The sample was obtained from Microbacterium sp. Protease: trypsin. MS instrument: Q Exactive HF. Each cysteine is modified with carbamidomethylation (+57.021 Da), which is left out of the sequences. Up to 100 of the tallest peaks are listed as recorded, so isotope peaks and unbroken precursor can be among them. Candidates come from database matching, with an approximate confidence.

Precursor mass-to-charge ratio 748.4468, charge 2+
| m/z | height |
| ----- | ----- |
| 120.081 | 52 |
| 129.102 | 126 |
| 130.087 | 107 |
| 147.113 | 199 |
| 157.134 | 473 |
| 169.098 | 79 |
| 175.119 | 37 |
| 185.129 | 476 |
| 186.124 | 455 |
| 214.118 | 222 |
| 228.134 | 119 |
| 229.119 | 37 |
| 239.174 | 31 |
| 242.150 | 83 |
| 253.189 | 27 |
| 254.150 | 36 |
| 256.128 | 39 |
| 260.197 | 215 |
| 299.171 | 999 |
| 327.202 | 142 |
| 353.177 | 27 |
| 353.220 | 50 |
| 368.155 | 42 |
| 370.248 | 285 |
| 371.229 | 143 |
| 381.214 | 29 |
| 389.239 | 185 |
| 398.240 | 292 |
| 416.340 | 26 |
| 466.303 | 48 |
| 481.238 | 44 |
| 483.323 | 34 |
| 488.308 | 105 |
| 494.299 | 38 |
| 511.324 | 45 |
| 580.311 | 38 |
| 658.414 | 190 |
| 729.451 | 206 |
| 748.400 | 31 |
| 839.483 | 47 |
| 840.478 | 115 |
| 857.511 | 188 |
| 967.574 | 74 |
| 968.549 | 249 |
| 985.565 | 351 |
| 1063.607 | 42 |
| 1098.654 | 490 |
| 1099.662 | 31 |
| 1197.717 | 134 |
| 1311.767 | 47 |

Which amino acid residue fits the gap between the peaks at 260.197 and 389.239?
The observed gap, 129.042, agrees with the residue mass of glutamate (E), 129.043.

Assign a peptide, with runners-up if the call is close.
ALNVLQQAGLVELK
P(correct): 99%
Could also be: none

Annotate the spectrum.
299.171 b3
1098.654 y10
185.129 b2
157.134 a2
186.124 int(NV-CO)
985.565 y9
398.240 b4
370.248 a4
968.549 y9-NH3
214.118 int(NV)
260.197 y2
729.451 y7
147.113 y1
658.414 y6
857.511 y8
389.239 y3
371.229 y3-H2O
327.202 int(LNV)
1197.717 y11
129.102 y1-H2O
228.134 int(LN)
840.478 y8-NH3
130.087 y1-NH3
488.308 y4
242.150 int(LQ)
1311.767 y12
511.324 b5
494.299 b5-NH3
229.119 int(VE)
1099.662 y10 iso1
381.214 b4-NH3

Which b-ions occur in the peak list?
b2, b3, b4 and b5.

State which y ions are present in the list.
y1, y2, y3, y4, y6, y7, y8, y9, y10, y11 and y12.

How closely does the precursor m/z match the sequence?
The mass error is +1.4 ppm, as the calculated m/z is 748.4458.

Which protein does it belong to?
Methionine ABC transporter substrate-binding protein (F6W70_14885, A0AAD3X1U2, Microbacterium maritypicum), residues 154 to 167; the same sequence is also encoded elsewhere (other genes: 1).